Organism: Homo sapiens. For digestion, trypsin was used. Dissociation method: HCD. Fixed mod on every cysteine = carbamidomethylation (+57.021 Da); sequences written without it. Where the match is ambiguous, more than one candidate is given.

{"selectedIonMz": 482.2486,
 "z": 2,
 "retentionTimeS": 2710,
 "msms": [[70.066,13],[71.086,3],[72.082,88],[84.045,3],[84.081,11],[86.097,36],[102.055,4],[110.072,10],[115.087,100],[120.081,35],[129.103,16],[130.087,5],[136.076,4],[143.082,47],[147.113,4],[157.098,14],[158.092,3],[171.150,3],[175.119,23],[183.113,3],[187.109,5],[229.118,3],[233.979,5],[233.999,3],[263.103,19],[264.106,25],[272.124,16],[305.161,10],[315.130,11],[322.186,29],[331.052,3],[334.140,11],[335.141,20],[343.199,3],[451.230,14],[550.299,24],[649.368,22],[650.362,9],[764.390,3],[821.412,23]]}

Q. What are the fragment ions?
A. 175.119 -> y1 +R, 322.186 -> y2 +F, 451.230 -> y3 +E, 550.299 -> y4 +V, 649.368 -> y5 +V, 764.390 -> y6 +D, 821.412 -> y7 +G, 143.082 -> b1 +(+43.01)-V, 315.130 -> b3 +GD, 158.092 -> y1-NH3, 305.161 -> y2-NH3, 115.087 -> a1, 229.118 -> VE internal, 272.124 -> GDV internal, 72.082 -> imm V, 84.045 -> imm E-H2O, 102.055 -> imm E, 120.081 -> imm F

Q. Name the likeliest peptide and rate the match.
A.
* (+43.01)-VGDVVEFR - 99%

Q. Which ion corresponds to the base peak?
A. m/z 115.087 is identified as a1, representing the first residue (V), charge 1+, minus CO.

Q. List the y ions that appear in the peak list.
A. y1, y2, y3, y4, y5, y6 and y7.